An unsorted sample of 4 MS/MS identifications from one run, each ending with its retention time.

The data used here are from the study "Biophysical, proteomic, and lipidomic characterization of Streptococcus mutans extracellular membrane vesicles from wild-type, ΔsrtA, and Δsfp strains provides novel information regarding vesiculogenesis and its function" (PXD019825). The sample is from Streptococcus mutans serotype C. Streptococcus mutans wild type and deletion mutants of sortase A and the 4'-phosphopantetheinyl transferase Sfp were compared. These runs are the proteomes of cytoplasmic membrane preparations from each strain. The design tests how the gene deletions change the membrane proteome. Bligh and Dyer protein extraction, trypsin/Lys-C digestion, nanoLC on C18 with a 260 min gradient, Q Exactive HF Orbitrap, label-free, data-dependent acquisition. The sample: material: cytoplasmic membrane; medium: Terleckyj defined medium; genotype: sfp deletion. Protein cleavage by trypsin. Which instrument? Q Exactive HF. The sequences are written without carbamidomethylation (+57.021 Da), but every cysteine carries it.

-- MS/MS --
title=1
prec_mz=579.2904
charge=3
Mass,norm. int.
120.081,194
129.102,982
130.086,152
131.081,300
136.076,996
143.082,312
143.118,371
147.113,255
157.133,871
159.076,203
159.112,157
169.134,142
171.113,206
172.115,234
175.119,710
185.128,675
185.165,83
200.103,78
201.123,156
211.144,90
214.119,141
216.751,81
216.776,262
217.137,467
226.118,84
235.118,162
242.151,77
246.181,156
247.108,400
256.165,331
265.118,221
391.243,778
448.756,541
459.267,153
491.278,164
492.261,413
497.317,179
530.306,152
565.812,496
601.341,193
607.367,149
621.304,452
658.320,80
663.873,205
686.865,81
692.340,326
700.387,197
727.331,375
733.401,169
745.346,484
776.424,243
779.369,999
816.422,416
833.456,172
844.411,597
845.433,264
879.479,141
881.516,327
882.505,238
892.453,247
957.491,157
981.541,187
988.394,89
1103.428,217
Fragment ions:
* 175.12 = y1 +R
* 492.26 = y4 +SVM
* 621.30 = y5 +E
* 692.34 = y6 +A
* 779.37 = y7 +S
* 892.45 = y8 +L
* 159.08 = b2 +SA
* 658.32 = b6
* 745.35 = b7 +S
* 844.41 = b8 +V
* 957.49 = b9 +L
* 727.33 = b7-H2O
* 131.08 = a2
* 816.42 = a8
Best hit: SAERDVSVLSAESVMR
Confidence: 0.99
tR = 55.4 min

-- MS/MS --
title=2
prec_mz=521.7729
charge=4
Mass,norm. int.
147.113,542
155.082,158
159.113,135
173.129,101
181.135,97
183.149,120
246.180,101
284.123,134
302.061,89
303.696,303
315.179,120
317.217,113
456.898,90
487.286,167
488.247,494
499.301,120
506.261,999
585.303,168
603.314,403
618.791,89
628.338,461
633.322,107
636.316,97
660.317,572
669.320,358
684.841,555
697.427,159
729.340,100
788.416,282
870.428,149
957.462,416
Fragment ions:
* 147.11 = y1 +K
* 246.18 = y2 +V
* 317.22 = y3 +A
* 159.11 = y3²⁺
* 870.43 = y8
* 957.46 = y9 +S
* 636.32 = y12²⁺ +GEK
* 684.84 = y13²⁺ +P
* 456.90 = y13³⁺
* 506.26 = b4
* 603.31 = b5 +P
* 488.25 = b4-H2O
* 585.30 = b5-H2O
* 155.08 = internal PG
* 284.12 = internal PGE
Best hit: KFETPIPGEKSGEYGFAVK
Confidence: 0.99
tR = 54.8 min

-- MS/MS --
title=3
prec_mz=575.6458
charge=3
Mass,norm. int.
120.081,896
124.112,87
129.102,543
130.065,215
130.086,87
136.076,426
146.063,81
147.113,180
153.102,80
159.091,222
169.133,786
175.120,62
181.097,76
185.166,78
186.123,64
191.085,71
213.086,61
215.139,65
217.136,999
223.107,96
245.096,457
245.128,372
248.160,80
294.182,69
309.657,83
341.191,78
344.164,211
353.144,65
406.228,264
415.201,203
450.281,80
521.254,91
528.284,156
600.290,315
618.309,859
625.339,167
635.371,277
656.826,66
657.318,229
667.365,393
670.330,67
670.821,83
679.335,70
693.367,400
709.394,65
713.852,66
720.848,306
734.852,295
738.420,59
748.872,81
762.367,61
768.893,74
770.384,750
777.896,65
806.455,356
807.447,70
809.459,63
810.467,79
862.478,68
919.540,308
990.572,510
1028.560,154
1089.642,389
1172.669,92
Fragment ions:
* 147.11 = y1 +K
* 450.28 = y3 +FR
* 693.37 = y5 +NE
* 806.46 = y6 +L
* 919.54 = y7 +L
* 990.57 = y8 +A
* 1089.64 = y9 +V
* 667.37 = y11²⁺ +PM[+15.9949]
* 245.13 = b2 +IM
* 129.10 = y1-H2O
* 130.09 = y1-NH3
* 635.37 = y11-CH4SO²⁺
* 217.14 = a2
* 344.16 = internal PM[+15.9949]V
* 415.20 = internal PM[+15.9949]VA
* 528.28 = internal PM[+15.9949]VAL
* 120.08 = F immonium
Best hit: IMFPM[+15.9949]VALLNEFRK
Confidence: 0.99
tR = 99.2 min

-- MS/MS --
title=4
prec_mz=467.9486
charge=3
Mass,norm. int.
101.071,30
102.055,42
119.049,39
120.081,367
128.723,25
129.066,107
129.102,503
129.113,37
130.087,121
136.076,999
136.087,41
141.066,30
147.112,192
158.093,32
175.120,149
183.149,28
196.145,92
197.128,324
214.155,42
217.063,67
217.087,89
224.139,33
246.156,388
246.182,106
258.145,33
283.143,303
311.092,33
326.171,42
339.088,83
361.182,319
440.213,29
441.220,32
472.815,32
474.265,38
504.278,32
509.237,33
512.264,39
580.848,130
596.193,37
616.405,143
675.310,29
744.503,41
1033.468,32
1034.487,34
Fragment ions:
* 147.11 = y1 +K
* 246.18 = y2 +V
* 616.41 = y6
* 744.50 = y7 +K
* 472.82 = y9²⁺ +SL
* 580.85 = y11²⁺ +TD
* 129.10 = y1-H2O
* 130.09 = y1-NH3
* 224.14 = b2-H2O
* 326.17 = b3-NH3
* 440.21 = b4-H2O
* 101.07 = a1
* 214.16 = a2
Best hit: QITDSLKGSIIVK
Confidence: 0.99
tR = 52.4 min